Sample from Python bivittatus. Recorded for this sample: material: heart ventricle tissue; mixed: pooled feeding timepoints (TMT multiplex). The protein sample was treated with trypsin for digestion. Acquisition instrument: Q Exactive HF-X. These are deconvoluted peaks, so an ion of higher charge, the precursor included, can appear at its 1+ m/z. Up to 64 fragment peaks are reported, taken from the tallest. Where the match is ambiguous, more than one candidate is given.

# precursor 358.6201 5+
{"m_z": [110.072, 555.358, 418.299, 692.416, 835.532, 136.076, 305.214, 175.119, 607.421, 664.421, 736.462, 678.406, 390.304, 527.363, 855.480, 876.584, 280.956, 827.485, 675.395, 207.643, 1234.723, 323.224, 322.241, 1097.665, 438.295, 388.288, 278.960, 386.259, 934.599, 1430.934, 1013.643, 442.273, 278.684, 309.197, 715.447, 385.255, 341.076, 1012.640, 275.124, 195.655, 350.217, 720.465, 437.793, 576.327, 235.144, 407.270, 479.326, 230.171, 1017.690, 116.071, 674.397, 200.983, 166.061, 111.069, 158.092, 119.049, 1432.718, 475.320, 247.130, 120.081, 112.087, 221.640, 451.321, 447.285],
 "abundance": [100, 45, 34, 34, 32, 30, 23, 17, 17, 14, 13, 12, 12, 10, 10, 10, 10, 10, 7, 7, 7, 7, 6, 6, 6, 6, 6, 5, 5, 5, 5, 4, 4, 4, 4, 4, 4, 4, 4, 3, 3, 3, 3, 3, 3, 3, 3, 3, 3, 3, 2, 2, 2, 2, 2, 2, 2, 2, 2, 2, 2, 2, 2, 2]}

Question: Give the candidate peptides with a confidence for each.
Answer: [+304.2071]-IHHYVVEK[+304.2071]R
Certainty: 99%
Alternative assignments: none in contention

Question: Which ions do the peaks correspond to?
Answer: 110.07 H immonium, 555.36 b2, 418.30 b1, 692.42 b3, 835.53 y4, 136.08 Y immonium, 305.21 intact tag, 175.12 y1, 607.42 y2, 664.42 a3, 736.46 y3, 390.30 a1, 527.36 a2, 855.48 b4, 827.49 a4, 1234.72 y7, 1097.67 y6, 934.60 y5, 275.12 int HH, 158.09 y1-NH3, 247.13 int HH-CO, 112.09 R-NH3 immonium

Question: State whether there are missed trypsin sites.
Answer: The count is 1, after K8.

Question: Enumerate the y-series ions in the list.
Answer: y1, y2, y3, y4, y5, y6 and y7.

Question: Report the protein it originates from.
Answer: Titin (TTN, A0A9F5I8Y1), residues 27773 to 27781.